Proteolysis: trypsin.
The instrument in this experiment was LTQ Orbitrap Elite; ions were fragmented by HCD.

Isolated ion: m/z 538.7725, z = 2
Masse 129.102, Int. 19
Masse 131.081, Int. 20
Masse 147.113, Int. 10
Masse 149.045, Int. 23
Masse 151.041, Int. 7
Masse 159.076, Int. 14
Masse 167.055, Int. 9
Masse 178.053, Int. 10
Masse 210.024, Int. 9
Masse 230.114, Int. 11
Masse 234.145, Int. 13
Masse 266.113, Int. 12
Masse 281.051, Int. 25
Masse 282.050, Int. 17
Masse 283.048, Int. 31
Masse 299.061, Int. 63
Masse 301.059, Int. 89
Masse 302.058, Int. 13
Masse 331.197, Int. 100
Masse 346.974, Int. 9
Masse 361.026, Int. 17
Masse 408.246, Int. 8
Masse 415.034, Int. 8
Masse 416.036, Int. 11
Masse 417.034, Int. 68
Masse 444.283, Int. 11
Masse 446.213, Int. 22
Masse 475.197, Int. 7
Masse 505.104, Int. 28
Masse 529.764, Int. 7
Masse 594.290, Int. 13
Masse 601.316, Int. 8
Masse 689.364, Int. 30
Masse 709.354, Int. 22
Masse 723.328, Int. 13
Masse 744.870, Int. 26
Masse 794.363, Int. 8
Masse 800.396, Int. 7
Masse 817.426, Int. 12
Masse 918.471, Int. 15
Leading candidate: SATQNMIPSK, confident
Formula: C44H77N13O16S | Error: -2.5 ppm | Intensity explained: 31% | Cleavages seen: 7 of 9 | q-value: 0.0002 | Measured neutral mass: 1075.530 Da | Order taken from the database: S1-A2, N5-M6
Marked peaks:
ion	m/z
y1-H2O	129.102
a2	131.081
y1	147.113
b2	159.076
y2	234.145
y3	331.197
y4	444.283
int(TQNM)	475.197
precursor-H2O 2+	529.764
y6	689.364
y7-NH3	800.396
y7	817.426
y8	918.471